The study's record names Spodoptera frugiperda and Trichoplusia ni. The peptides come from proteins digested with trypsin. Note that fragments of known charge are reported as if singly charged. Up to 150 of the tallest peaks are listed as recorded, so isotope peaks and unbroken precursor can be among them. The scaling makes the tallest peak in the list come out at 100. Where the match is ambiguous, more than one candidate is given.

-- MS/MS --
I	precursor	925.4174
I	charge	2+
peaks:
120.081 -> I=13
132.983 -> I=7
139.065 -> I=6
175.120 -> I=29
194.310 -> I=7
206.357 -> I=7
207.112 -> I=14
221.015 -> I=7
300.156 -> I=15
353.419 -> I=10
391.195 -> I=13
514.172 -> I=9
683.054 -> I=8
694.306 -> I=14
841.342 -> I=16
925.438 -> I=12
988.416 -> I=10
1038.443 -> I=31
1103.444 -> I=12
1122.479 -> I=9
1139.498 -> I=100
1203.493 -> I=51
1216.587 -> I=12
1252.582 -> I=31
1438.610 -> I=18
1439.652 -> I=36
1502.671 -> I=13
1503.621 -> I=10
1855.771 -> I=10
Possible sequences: {"FSIGEITNFM[Oxidation]STDTDR": "90%"}
PTMs: oxidation on M10; Molecular formula: C78H120N20O30S; Precursor error: +0.1 ppm; Backbone bonds with an ion: 7 of 15; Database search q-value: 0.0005; Order not fixed by the main ion series: F1-I3, G4-I6, T7-N8, S11-D13, T14-D15
Fragment ions:
imm F 120.081
y1 175.120
a2 207.112
internal IGE 300.156
y3 391.195
y6 694.306
y7 841.342
y8 988.416
b10-17 1139.498
y10 1203.493
y11-64 1252.582
y13 1502.671